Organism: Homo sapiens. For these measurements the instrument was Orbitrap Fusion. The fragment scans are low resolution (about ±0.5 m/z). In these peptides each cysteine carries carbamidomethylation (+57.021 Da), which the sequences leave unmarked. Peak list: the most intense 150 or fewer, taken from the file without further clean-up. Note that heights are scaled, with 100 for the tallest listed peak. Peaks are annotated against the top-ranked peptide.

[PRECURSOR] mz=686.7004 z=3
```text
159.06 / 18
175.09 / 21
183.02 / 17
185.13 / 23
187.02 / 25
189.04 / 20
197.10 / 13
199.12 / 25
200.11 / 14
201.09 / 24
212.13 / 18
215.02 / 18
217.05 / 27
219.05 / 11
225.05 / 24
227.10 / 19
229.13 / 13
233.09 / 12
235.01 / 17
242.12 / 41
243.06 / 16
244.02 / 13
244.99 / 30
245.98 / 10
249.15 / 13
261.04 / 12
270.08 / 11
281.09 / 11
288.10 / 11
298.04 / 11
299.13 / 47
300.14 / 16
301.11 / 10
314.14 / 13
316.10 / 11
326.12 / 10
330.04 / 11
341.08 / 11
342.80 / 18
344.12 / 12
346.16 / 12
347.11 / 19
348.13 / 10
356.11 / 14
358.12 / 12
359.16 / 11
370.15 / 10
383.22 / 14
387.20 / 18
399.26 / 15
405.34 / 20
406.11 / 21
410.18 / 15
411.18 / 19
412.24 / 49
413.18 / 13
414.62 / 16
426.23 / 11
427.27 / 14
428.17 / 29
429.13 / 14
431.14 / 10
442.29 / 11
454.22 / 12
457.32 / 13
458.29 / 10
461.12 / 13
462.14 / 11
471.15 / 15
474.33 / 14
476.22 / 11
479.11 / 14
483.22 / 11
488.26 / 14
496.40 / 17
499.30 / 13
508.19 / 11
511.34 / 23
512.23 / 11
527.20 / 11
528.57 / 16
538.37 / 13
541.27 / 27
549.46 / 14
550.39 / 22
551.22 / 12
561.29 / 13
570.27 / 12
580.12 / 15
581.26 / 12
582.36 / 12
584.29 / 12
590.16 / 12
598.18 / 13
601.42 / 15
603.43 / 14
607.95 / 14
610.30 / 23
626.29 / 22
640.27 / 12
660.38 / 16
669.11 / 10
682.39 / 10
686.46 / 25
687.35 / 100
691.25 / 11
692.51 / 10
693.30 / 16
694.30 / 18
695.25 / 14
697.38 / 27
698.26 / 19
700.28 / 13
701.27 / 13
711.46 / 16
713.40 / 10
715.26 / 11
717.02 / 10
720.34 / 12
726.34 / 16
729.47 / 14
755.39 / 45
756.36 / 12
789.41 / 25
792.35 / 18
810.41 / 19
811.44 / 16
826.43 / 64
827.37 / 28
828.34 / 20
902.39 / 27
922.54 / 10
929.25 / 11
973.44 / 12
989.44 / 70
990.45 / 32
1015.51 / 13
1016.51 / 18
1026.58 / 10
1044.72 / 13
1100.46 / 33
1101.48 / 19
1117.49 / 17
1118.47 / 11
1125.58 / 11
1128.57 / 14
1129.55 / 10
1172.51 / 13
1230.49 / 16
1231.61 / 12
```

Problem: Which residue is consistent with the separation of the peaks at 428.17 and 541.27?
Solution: Gap of 113.10 observed, consistent with residue mass 113.08 for leucine or isoleucine (L/I).

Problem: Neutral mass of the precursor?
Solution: The calculation (m/z − 1.00728) × 3 returns 2057.079 Da.

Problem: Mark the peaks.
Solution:
- 212.13: y2 +GK[+8.0142]
- 299.13: y3 +S
- 412.24: y4 +L
- 511.34: y5 +V
- 626.29: y6 +D
- 755.39: y7 +E
- 826.43: y8 +A
- 989.44: y9 +Y
- 1117.49: y10 +Q
- 242.12: b2 +IQ
- 428.17: b4 +DA
- 541.27: b5 +L
- 717.02: b13^2+
- 225.05: b2-NH3
- 410.18: b4-H2O
- 411.18: b4-NH3
- 610.30: b6-H2O
- 810.41: b8-H2O
- 413.18: y4 isotope
- 512.23: y5 isotope
- 756.36: y7 isotope
- 827.37: y8 isotope
- 990.45: y9 isotope
- 1118.47: y10 isotope

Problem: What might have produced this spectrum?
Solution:
  IQDALSTVLQYAEDVLSGK[+8.0142], 99%

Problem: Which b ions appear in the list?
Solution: b2, b4, b5 and b13.